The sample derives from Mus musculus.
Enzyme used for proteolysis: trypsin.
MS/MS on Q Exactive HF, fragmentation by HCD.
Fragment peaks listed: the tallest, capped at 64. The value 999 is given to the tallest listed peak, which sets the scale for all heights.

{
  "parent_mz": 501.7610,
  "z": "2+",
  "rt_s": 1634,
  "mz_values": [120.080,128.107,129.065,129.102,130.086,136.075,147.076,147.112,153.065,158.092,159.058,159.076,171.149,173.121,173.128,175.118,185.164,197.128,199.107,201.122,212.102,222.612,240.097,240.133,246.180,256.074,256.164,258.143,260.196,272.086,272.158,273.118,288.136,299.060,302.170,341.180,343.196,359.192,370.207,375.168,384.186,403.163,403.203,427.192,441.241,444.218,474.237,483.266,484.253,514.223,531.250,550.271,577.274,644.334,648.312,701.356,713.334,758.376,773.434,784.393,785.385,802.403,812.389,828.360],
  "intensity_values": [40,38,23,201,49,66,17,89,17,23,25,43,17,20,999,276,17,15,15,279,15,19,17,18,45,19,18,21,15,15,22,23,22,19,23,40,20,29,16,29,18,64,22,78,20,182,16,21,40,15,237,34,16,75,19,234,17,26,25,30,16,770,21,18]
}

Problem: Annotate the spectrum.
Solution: 175.12 y1, 444.22 y4, 531.25 y5, 644.33 y6, 701.36 y7, 802.40 y8, 201.12 b2, 302.17 b3, 359.19 b4, 158.09 y1-NH3, 273.12 y2-NH3, 427.19 y4-NH3, 514.22 y5-NH3, 784.39 y8-H2O, 341.18 b4-H2O, 173.13 a2, 159.08 int(TG), 240.13 int(VTG-H2O), 258.14 int(VTG), 272.16 int(TGL)

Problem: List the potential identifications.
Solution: TVTGLSPGDR
Confidence: 0.99

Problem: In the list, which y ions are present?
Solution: y1, y4, y5, y6, y7 and y8.

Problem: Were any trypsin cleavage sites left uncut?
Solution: No missed sites.

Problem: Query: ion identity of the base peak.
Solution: m/z 173.128 is labelled a2, which refers to the first 2 residues (TV), charge 1+, minus CO.

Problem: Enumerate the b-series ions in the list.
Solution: b2, b3 and b4.